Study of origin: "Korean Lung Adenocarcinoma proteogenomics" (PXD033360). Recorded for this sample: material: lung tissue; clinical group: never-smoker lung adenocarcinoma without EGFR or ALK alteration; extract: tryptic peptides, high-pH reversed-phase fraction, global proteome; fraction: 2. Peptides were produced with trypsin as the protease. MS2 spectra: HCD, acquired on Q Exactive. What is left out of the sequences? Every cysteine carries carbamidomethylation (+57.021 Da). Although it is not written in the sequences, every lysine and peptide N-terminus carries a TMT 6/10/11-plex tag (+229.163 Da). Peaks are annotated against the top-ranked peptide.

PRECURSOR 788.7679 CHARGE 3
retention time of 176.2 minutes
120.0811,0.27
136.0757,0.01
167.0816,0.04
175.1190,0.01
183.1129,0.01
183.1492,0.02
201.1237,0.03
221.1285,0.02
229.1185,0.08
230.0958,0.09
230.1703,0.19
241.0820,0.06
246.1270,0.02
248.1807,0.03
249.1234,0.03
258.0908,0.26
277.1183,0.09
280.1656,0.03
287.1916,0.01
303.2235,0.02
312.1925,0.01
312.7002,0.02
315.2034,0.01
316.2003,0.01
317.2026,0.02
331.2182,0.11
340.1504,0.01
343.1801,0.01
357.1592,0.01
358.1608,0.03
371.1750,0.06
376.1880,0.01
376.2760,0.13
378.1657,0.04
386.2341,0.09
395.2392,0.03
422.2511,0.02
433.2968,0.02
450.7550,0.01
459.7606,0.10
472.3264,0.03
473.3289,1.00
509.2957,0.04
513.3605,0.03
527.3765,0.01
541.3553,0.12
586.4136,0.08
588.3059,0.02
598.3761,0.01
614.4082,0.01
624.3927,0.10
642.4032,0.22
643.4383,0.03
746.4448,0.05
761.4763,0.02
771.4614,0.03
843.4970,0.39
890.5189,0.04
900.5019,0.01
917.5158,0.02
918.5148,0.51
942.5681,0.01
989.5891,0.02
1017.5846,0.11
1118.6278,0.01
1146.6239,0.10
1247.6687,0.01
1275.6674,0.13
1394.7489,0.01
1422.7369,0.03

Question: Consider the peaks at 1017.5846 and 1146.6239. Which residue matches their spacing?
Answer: Gap of 129.0393 observed, consistent with residue mass 129.0426 for glutamate (E).

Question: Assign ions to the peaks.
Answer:
- y1 +K, 376.2760
- y2 +P, 473.3289
- y3 +I, 586.4136
- y4 +C, 746.4448
- y5 +P, 843.4970
- y5^2+, 422.2511
- y6 +V, 942.5681
- b1 +T, 331.2182
- b3 +PI, 541.3553
- b4 +T, 642.4032
- b6 +FE, 918.5148
- b7 +V, 1017.5846
- b8 +E, 1146.6239
- b9 +E, 1275.6674
- b10 +F, 1422.7369
- b4-18, 624.3927
- b5-18, 771.4614
- b6-18, 900.5019
- a1, 303.2235
- a3, 513.3605
- a4, 614.4082
- a6, 890.5189
- a7, 989.5891
- a8, 1118.6278
- a9, 1247.6687
- a10, 1394.7489
- int EV-28, 201.1237
- int TF-28, 221.1285
- int EV, 229.1185
- int PC-28, 230.0958
- int TF, 249.1234
- int PC, 258.0908
- int FE, 277.1183
- int PIT, 312.1925
- int EVE-18, 340.1504
- int VPC, 357.1592
- int EVE, 358.1608
- int PCI, 371.1750
- int FEV, 376.1880
- int TFE, 378.1657
- int PITFE, 588.3059
- imm. F, 120.0811
- whole tag, 230.1703

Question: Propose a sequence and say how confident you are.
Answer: {"TPITFEVEEFVPCIPK": "99%"}

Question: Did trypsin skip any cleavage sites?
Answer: No missed sites.

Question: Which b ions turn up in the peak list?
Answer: b1, b3, b4, b6, b7, b8, b9 and b10.